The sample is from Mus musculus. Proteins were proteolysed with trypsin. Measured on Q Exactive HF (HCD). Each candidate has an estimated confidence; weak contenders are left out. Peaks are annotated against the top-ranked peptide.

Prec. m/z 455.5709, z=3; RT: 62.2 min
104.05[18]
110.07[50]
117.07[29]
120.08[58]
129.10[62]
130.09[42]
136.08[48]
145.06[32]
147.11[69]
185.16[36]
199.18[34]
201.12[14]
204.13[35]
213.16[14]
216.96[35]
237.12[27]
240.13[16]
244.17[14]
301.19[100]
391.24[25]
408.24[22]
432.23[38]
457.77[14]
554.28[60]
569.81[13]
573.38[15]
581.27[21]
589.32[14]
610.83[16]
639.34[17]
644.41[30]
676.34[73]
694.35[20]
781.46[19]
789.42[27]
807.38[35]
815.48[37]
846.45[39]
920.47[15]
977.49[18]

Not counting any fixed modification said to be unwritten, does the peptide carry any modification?
No, none to report.

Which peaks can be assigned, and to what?
147.11 = y1, 204.13 = y2, 301.19 = y3, 432.23 = y4, 554.28 = y10++, 610.83 = y11++, 639.34 = y12++, 145.06 = b2, 129.10 = y1-H2O, 130.09 = y1-NH3, 240.13 = b3-H2O, 117.07 = a2, 201.12 = int LS, 104.05 = imm. M, 120.08 = imm. F

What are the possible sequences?
SGLSVRFADMPGK, high, 99%